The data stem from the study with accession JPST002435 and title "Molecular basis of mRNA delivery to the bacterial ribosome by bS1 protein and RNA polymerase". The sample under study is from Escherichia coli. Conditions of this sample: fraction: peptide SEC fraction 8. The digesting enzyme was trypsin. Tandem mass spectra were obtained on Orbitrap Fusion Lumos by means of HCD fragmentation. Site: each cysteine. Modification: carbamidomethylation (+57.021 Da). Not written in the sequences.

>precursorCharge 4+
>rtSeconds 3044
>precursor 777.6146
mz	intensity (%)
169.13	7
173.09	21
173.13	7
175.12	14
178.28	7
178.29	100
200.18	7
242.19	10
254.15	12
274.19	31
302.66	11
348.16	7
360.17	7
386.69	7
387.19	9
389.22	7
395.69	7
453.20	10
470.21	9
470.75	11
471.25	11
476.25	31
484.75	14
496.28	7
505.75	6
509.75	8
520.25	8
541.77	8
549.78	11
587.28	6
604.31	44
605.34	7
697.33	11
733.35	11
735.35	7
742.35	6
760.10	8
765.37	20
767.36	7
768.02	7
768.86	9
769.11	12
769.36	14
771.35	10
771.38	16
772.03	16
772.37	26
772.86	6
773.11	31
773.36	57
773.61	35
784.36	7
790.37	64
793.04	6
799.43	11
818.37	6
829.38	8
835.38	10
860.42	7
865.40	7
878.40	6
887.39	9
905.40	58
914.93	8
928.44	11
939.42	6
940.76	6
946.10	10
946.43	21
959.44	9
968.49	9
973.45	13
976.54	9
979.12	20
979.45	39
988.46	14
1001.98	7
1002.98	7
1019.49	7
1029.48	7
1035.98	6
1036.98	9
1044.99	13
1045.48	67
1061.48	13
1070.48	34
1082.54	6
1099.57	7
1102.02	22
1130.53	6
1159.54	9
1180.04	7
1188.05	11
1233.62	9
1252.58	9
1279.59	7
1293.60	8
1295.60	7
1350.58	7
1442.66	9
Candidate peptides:
- ATVDKPCPVNMTN(deam)HVYFNLDGEQSDVR (prob. 0.90)
Mods: deamidation on N13
Chemical formula: C132H203N37O46S2
Theoretical neutral mass: 3106.4124 Da
Precursor mass error: +5.4 ppm
Intensity explained: 58%
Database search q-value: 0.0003
Protein's organism: Escherichia coli
Annotation:
  175.12 y1
  274.19 y2
  389.22 y3
  476.25 y4
  604.31 y5
  302.66 y5^2+
  733.35 y6
  790.37 y7
  395.69 y7^2+
  905.40 y8
  453.20 y8^2+
  509.75 y9^2+
  1279.59 y11
  1442.66 y12
  1070.48 y18^2+
  946.10 y24^3+
  979.12 y25^3+
  173.09 b2
  387.19 b4
  772.37 b7
  386.69 b7^2+
  968.49 b9
  484.75 b9^2+
  1082.54 b10
  541.77 b10^2+
  914.93 b16^2+
  988.46 b17^2+
  1045.48 b18^2+
  697.33 b18^3+
  1102.02 b19^2+
  1159.54 b20^2+
  773.36 b20^3+
  1188.05 b21^2+
  1252.58 b22^2+
  835.38 b22^3+
  587.28 y5-NH3
  887.39 y8-H2O
  939.42 y16-NH3^2+
  1061.48 y18-H2O^2+
  254.15 b3-H2O
  979.45 b17-H2O^2+
  1036.98 b18-NH3^2+
  773.11 precursor-H2O^4+
  946.43 y24^3+ 13C